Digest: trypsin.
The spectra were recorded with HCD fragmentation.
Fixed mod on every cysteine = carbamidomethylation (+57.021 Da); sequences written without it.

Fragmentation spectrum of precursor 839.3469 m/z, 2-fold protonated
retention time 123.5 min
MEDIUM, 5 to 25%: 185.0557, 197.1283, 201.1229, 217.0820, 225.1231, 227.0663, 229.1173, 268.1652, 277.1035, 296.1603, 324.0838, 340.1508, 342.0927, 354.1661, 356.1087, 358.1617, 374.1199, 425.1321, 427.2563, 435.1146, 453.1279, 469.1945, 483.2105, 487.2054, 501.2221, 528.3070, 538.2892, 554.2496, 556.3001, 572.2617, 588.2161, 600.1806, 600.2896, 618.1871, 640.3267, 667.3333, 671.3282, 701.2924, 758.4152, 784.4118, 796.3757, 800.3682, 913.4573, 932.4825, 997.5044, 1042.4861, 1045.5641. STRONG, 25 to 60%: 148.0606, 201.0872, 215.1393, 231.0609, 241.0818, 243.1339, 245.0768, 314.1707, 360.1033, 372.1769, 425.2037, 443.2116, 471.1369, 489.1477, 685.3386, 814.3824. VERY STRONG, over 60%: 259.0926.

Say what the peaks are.
y1 = 148.0606, int AE = 201.0872, int EV-CO = 201.1229, a2 = 215.1393, int ED-CO = 217.0820, b2-H2O = 225.1231, int ED-H2O = 227.0663, int EV = 229.1173, int DD = 231.0609, b2 = 243.1339, int ED = 245.0768, y2-H2O = 259.0926, y2 = 277.1035, b3-H2O = 296.1603, b3 = 314.1707, int EEV-H2O = 340.1508, int EDD-H2O = 342.0927, int ELE-H2O = 354.1661, int EEV = 358.1617, int EDD = 360.1033, int ELE = 372.1769, y3-H2O = 374.1199, b4-H2O = 425.2037, int LAEL = 427.2563, b4 = 443.2116, int EEVE = 487.2054, y4-H2O = 489.1477, int ELEE = 501.2221, b5-H2O = 538.2892, b5 = 556.3001, y5-H2O = 618.1871, b6-H2O = 667.3333, b6 = 685.3386, b7-H2O = 796.3757, b7 = 814.3824, b8 = 913.4573, b9 = 1042.4861

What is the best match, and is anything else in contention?
ELAELEEVEEDDEE (confidence 99%)

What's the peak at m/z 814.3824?
m/z 814.3824 is labelled b7, which refers to the first 7 residues (ELAELEE), charge 1+.